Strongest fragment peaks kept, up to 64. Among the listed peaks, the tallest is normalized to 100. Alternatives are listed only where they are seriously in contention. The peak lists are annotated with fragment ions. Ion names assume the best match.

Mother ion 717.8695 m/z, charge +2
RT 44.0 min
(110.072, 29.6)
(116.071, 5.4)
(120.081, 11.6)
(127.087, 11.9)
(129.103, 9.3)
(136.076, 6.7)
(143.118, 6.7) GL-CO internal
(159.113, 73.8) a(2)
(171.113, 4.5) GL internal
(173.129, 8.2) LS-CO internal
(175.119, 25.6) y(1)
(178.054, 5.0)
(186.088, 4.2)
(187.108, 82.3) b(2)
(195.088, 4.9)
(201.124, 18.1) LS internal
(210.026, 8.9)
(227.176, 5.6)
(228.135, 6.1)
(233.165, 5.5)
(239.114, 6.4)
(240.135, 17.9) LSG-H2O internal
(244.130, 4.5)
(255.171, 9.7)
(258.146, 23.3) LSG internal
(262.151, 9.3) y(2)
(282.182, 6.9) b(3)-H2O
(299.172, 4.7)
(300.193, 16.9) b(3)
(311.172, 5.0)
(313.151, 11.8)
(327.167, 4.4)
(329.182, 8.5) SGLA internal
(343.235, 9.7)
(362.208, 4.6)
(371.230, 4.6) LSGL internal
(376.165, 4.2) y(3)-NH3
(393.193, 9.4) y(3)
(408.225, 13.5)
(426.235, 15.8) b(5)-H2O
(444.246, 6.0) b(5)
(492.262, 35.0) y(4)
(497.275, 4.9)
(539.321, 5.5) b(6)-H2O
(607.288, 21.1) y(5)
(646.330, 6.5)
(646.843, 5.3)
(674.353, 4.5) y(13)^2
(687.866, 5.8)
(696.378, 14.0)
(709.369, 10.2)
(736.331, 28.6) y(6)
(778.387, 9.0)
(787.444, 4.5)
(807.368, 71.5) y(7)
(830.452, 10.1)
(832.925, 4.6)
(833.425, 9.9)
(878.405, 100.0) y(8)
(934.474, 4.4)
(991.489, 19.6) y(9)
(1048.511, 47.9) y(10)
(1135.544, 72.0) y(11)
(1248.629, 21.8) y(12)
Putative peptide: SVLSGLAAEDVMSR
ID confidence: confident, 99%
Calculated monoisotopic mass: 1433.7184 Da | Precursor mass error: +4.2 ppm | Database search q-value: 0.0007 | Source protein: Zinc metalloprotease (NITINOP_0671, A0A0S4KR53) | Position in protein: 239-252 | Measured neutral mass: 1433.724 Da | Order not fixed by the main ion series: none

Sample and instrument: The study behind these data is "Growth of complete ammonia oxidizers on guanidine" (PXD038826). Sampled organism(s): Candidatus Nitrospira inopinata. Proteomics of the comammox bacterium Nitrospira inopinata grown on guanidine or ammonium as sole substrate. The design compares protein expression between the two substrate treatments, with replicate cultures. Peptides were produced with trypsin as the protease. For these measurements the instrument was Q Exactive HF and fragmentation was done by HCD.